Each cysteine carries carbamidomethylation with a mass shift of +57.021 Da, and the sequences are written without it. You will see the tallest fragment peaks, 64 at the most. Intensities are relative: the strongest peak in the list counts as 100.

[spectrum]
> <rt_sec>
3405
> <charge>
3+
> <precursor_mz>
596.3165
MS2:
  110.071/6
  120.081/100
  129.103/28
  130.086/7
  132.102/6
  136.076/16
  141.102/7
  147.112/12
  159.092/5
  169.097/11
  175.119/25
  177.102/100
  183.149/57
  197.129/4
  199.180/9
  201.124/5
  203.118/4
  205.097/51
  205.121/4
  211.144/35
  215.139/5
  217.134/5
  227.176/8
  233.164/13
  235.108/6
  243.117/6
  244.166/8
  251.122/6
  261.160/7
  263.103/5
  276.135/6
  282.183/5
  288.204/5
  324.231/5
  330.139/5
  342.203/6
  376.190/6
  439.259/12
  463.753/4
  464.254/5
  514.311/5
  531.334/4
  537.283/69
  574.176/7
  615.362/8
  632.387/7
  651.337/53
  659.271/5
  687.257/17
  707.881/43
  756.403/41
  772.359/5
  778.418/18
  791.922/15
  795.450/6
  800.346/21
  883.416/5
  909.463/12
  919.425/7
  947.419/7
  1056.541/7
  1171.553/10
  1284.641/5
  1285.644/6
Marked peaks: 175.119 (y1) | 288.204 (y2) | 531.334 (y4) | 632.387 (y5) | 795.450 (y6) | 463.753 (y7 2+) | 537.283 (y8 2+) | 651.337 (y10 2+) | 707.881 (y11 2+) | 756.403 (y12 2+) | 791.922 (y13 2+) | 205.097 (b2) | 276.135 (b3) | 514.311 (y4-NH3) | 615.362 (y5-NH3) | 778.418 (y6-NH3) | 909.463 (y7-NH3) | 1056.541 (y8-NH3) | 1171.553 (y9-NH3) | 1284.641 (y10-NH3) | 177.102 (a2) | 141.102 (internal AP-CO) | 169.097 (internal AP) | 183.149 (internal PL-CO) | 199.180 (internal LL-CO) | 211.144 (internal PL) | 227.176 (internal LL) | 235.108 (internal DF-CO) | 263.103 (internal DF) | 282.183 (internal APL) | 324.231 (internal PLL) | 342.203 (internal LLD) | 376.190 (internal LDF) | 439.259 (internal PLLD) | 120.081 (immonium F) | 136.076 (immonium Y) | 464.254 (y7 2+ iso1) | 1285.644 (y10-NH3 iso1)
Ranking:
#1 GFAPLLDFMYTSRLR, very strong, 99%
Molecular formula: C83H127N21O21S; Calculated mass: 1785.9236 Da; Precursor mass error: +2.3 ppm; Explained intensity: 79%; Order not fixed by the main ion series: G1-F2, L6-D7, S12-R13

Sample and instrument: The sample: run type: standard. Peptides were fragmented with HCD. The sample consists of synthetic peptides.